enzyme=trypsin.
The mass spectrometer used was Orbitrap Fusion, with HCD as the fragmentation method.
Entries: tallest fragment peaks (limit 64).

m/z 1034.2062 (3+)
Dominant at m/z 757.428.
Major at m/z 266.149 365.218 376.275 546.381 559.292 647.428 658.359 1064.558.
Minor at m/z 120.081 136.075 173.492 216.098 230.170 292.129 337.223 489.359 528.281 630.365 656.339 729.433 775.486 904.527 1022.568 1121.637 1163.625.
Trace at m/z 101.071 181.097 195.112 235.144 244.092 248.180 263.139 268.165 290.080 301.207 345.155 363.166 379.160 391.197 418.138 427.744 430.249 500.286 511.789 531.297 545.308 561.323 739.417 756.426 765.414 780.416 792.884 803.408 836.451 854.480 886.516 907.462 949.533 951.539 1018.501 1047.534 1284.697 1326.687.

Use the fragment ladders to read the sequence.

The precursor ion at m/z 1034.2062 carries charge 3+, so its neutral mass is 3099.597 Da.

y ions in order from the C-terminus, measured from water plus a proton (19.018):
y1 376.275: +357.257 = K(+229.16)
y2 489.359: +113.084 = L/I
y3 546.381: +57.022 = G
y4 647.428: +101.047 = T
y5 775.486: +128.058 = Q
y6 904.527: +129.041 = E
y7 1064.558: +160.031 = C(+57.02)
y8 1163.625: +99.067 = V
y9 1326.687: +163.062 = Y
Spacing between the final y ion and MH+: 1773.92 = an open gap

Here is the b series, read from the N-terminus and starting from a proton (1.007):
b1 301.207: +300.200 = A with the terminal +229.16
b2 430.249: +129.042 = E
b3 559.292: +129.043 = E
b4 658.359: +99.067 = V
b5 757.428: +99.069 = V
b6 854.480: +97.052 = P
b7 951.539: +97.059 = P
b8 1022.568: +71.029 = A
b9 1121.637: +99.069 = V
b10 1284.697: +163.060 = Y

b 1284.697 plus y 1326.687 differs from the neutral mass plus two protons by 490.23 = an open gap

That gives [+229.1629]-AEEVVPPAVY[gap 490.23]YVC[+57.0215]EQTGLK[+229.1629]; these steps do not settle the rest. Any L could be I.

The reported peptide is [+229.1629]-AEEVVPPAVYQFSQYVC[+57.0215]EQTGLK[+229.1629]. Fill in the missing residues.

The gap of 490.23 is QFSQ, calculated 490.218.
Total: 3099.599 Da calculated, 3099.597 Da from the precursor.

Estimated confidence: secure, 99%
Assignments:
y1	376.275
y2	489.359
y3	546.381
y4	647.428
y5	775.486
y6	904.527
y7	1064.558
y8	1163.625
y9	1326.687
b1	301.207
b2	430.249
b3	559.292
b4	658.359
b5	757.428
b6	854.480
b7	951.539
b8	1022.568
b9	1121.637
b10	1284.697
y6-H2O	886.516
y7-NH3	1047.534
b5-H2O	739.417
a3	531.297
a4	630.365
a5	729.433
internal PP	195.112
internal SQ	216.098
internal VY-CO	235.144
internal VY	263.139
internal PPA	266.149
internal PAV	268.165
internal C[+57.0215]E	290.080
internal YQ	292.129
internal QFS-H2O	345.155
internal QFS	363.166
internal VPPA	365.218
internal SQY	379.160
internal VYQ	391.197
internal C[+57.0215]EQ	418.138
internal PPAVY	528.281
internal PPAVYQ	656.339
Q immonium	101.071
F immonium	120.081
Y immonium	136.075
tag ion	230.170